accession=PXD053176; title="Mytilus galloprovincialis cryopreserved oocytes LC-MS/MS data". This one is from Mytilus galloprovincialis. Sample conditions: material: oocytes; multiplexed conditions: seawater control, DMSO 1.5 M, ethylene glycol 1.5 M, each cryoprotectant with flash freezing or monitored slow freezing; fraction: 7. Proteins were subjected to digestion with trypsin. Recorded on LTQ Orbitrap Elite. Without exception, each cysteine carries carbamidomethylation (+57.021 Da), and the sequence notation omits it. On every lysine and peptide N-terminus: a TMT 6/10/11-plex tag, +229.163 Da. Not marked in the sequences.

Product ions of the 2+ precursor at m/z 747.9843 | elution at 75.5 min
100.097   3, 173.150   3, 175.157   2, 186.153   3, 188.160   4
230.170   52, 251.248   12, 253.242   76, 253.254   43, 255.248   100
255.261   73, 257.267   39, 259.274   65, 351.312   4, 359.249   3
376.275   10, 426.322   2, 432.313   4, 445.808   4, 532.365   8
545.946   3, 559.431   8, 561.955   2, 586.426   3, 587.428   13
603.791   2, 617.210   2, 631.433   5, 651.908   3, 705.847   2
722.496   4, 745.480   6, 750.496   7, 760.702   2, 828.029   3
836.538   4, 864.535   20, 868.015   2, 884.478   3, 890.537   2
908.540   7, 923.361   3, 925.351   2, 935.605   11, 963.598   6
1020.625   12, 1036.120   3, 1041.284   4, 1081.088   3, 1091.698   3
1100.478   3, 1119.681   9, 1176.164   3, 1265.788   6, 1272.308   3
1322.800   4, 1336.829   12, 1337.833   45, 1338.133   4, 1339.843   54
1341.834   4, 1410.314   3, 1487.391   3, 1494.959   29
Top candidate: KYNVGVK (fairly high, 90%)
PTMs: only the fixed ones | Molecular formula: C61[13C]12H122N13[15N]3O16 | Monoisotopic mass: 1493.9538 Da | Cleavages seen: 6 of 6 | Residues the ladder does not order: none
Assignments: tag ion = 230.170 | y1-NH3 = 359.249 | y1 = 376.275 | y3 = 532.365 | a1 = 559.431 | b1 = 587.428 | y4 = 631.433 | a2 = 722.496 | y5 = 745.480 | b2 = 750.496 | a3 = 836.538 | b3 = 864.535 | y6 = 908.540 | a4 = 935.605 | b4 = 963.598 | b5 = 1020.625 | a6 = 1091.698 | b6 = 1119.681 | prec = 1494.959